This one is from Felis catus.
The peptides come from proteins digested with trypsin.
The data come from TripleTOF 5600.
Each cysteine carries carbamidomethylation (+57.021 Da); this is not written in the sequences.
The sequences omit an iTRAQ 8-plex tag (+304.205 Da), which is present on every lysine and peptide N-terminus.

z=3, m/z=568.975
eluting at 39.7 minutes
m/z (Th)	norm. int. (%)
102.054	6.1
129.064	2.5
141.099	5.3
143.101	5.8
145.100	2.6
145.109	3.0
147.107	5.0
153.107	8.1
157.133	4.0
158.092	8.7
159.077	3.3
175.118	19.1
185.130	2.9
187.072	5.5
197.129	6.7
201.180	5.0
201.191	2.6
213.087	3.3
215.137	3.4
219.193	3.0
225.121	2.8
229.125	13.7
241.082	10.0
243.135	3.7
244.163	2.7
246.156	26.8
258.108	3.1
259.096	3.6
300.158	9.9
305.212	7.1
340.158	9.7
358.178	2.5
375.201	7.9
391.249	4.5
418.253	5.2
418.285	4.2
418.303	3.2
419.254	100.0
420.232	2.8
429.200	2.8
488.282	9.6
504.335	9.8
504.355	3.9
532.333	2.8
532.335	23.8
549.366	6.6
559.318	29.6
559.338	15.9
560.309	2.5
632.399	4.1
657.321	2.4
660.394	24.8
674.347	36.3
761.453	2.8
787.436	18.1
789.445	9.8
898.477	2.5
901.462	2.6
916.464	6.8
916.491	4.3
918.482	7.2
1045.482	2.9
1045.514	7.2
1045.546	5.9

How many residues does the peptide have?
12 residues in total.

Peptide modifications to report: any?
No, none.

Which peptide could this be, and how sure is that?
NLQEEIDALEAR (near certain)

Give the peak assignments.
E immonium (102.054), internal-AL-CO (157.133), y1-NH3 (158.092), internal-DA-CO (159.077), y1 (175.118), internal-AL (185.130), internal-DA (187.072), internal-EI-CO (215.137), internal-EI-H2O (225.121), y2-NH3 (229.125), internal-EI (243.135), y2 (246.156), internal-QE (258.108), intact tag (305.212), y3 (375.201), b1 (419.254), internal-EIDA (429.200), y4 (488.282), a2 (504.335), b2 (532.335), y5 (559.318), a3 (632.399), y6-NH3 (657.321), b3 (660.394), y6 (674.347), y7 (787.436), b4 (789.445), b5-NH3 (901.462), y8 (916.464), b5 (918.482), y9 (1045.514)